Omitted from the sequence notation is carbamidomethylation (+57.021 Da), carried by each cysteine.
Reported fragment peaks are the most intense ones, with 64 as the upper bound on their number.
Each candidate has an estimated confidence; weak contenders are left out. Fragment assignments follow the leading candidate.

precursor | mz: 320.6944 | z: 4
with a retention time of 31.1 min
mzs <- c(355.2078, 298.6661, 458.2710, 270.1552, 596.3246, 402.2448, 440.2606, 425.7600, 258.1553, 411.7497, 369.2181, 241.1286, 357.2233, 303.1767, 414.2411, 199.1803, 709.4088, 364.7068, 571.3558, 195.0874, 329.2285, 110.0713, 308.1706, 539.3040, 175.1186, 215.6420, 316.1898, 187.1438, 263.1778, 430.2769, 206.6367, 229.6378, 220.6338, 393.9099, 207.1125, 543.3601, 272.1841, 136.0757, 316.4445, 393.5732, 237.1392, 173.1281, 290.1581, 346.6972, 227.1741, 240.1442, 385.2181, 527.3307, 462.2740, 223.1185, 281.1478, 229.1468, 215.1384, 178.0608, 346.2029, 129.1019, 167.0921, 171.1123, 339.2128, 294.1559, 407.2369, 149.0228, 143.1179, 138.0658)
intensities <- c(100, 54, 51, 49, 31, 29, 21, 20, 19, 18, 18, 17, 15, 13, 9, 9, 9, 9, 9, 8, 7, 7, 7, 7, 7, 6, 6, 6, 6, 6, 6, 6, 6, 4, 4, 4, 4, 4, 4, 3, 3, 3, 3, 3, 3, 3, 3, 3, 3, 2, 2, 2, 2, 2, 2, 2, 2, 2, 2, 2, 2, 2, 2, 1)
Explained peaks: 175.1186 is y1+, 303.1767 is y2+, 402.2448 is y3+, 539.3040 is y4+, 270.1552 is y4++, 596.3246 is y5+, 298.6661 is y5++, 709.4088 is y6+, 355.2078 is y6++, 237.1392 is y6+++, 411.7497 is y7++, 462.2740 is y8++, 393.5732 is y10+++, 258.1553 is b2+, 357.2233 is b3+, 458.2710 is b4+, 229.6378 is b4++, 571.3558 is b5+, 369.2181 is b10+++, 385.2181 is y3-NH3+, 346.6972 is y6-NH3++, 240.1442 is b2-H2O+, 241.1286 is b2-NH3+, 339.2128 is b3-H2O+, 440.2606 is b4-H2O+, 220.6338 is b4-H2O++, 329.2285 is a3+, 430.2769 is a4+, 543.3601 is a5+, 316.1898 is precursor-H2O++++, 143.1179 is int LG-CO, 167.0921 is int GH-CO, 171.1123 is int LG, 187.1438 is int TI-CO, 195.0874 is int GH, 199.1803 is int IL-CO, 215.1384 is int TI, 227.1741 is int IL, 294.1559 is int GHV, 308.1706 is int LGH, 407.2369 is int LGHV, 110.0713 is immonium H, 393.9099 is y10+++ isotope
Plausible peptides:
- TRVTILGHVQR, very high, 99%
Chemical formula: C55H98N20O15 | Calculated monoisotopic mass: 1278.7521 Da | Error: -2.8 ppm | Backbone bonds with an ion: 10 of 10 | Protein match: ATP-dependent 6-phosphofructokinase, platelet type (PFKP, Q01813) | Protein's organism: Homo sapiens | Neutral mass: 1278.748 Da | Stretches of unproven order: none

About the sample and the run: The sample is from Homo sapiens. Precursors were fragmented using HCD.